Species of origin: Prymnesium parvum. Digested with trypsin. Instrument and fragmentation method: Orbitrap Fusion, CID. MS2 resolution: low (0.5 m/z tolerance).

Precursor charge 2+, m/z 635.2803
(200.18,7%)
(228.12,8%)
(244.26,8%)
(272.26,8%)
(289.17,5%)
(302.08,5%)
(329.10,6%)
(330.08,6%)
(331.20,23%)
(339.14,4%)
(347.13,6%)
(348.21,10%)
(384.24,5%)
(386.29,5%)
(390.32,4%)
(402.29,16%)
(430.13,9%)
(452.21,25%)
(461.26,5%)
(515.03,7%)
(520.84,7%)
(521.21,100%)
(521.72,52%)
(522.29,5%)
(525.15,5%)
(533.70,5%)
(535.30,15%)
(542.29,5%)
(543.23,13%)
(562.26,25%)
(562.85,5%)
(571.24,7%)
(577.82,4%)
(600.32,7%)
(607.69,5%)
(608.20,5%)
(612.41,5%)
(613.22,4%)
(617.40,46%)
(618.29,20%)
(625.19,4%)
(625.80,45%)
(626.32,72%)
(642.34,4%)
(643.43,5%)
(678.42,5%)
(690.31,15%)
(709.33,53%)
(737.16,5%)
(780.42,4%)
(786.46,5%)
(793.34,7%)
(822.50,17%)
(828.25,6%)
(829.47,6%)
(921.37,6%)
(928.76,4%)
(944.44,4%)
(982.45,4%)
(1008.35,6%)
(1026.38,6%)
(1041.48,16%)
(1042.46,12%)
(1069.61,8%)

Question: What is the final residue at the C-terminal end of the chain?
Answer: Residue: lysine (K).

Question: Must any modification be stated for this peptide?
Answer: Yes, report carbamidomethylation on C4 and carbamidomethylation on C7.

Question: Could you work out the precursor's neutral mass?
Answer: 1268.546 Da [(m/z − 1.00728) × 2].

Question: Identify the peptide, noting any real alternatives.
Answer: EASC[+57.0215]IFC[+57.0215]ASPK
Estimated confidence: firm

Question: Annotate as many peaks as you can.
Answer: y2 = 244.26; y3 = 331.20; y4-18 = 384.24; y4 = 402.29; b4-18 = 430.13; y9^2 = 535.30; b5-18 = 543.23; y5 = 562.26; p-18^2 = 626.32; b6-18 = 690.31; y6 = 709.33; y7 = 822.50; b8-18 = 921.37; y8 = 982.45; b9-18 = 1008.35; b9 = 1026.38; y9 = 1069.61